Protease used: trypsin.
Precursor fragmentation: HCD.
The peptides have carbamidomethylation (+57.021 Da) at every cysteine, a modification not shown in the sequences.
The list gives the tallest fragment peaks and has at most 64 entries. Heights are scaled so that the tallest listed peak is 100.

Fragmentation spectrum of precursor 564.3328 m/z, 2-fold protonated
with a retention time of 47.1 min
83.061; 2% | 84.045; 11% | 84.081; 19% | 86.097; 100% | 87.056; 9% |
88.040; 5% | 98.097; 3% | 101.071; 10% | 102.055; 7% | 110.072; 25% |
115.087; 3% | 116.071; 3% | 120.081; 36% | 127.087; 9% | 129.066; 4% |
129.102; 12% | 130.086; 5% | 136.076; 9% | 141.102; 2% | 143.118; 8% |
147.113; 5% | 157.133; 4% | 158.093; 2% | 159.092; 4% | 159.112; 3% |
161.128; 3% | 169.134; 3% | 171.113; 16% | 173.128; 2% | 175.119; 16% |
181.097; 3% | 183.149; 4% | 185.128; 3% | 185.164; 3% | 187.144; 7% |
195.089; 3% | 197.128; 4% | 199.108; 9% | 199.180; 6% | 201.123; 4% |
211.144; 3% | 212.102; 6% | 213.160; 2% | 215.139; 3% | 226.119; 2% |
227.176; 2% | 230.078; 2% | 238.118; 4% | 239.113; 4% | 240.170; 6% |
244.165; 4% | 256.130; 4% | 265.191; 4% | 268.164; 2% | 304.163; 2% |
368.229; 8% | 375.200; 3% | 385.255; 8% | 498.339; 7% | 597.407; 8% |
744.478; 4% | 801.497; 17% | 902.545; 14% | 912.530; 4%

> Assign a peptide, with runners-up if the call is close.
1) GAPTGFVLPIR (99%)

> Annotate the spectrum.
175.119 y1, 385.255 y3, 498.339 y4, 597.407 y5, 744.478 y6, 801.497 y7, 902.545 y8, 129.066 b2, 226.119 b3, 158.093 y1-17, 368.229 y3-17, 101.071 a2, 171.113 internal PT-28, 181.097 internal PT-18, 183.149 internal LP-28, 185.164 internal VL-28, 199.108 internal PT, 211.144 internal LP, 213.160 internal VL, 238.118 internal PTG-18, 256.130 internal PTG, 304.163 internal GFV, 86.097 Imm-L/I, 120.081 Imm-F

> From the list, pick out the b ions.
b2 and b3.

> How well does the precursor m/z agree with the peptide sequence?
Referenced to the computed m/z of 564.3322, the error is +1.0 ppm.